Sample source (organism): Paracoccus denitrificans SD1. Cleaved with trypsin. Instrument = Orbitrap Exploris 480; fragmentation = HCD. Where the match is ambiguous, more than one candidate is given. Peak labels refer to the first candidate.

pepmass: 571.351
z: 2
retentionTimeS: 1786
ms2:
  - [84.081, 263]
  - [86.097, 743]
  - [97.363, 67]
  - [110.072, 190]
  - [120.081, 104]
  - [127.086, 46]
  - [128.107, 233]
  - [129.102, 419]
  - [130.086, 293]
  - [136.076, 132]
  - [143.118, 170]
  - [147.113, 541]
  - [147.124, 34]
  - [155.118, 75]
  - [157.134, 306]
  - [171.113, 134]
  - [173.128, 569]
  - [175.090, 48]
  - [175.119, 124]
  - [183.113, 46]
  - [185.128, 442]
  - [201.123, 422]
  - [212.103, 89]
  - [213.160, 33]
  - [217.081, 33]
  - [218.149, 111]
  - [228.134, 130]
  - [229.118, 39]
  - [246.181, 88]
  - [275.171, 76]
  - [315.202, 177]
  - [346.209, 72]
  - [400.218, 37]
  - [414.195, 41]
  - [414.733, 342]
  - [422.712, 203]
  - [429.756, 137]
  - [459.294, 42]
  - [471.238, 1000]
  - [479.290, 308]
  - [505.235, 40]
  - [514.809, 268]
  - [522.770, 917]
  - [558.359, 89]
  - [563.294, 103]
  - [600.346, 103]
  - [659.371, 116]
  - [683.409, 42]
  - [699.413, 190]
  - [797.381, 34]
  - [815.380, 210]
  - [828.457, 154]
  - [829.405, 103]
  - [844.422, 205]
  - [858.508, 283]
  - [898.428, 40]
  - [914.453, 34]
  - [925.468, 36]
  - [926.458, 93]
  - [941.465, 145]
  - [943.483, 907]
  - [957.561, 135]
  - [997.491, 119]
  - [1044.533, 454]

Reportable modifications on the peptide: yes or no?
No reportable modification.

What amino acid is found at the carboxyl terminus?
K, lysine.

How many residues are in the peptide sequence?
The peptide is 12 residues long.

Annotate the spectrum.
147.113 y1 +K, 218.149 y2 +A, 275.171 y3 +G, 346.209 y4 +A, 459.294 y5 +I, 558.359 y6 +V, 858.508 y9 +GDK, 429.756 y9++, 479.290 y10++ +V, 514.809 y11++ +A, 185.128 b2 +LA, 683.409 b7, 129.102 y1-H2O, 130.086 y1-NH3, 201.123 y2-NH3, 157.134 a2, 228.134 internal AVG, 400.218 internal VGDK, 84.081 imm. K-NH3, 86.097 imm. L/I

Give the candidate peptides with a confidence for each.
LAVGDKVIAGAK
Match probability: 0.99

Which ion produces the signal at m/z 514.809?
The peak at m/z 514.809 is the ion y11++, which here means the last 11 residues (AVGDKVIAGAK), charge 2+.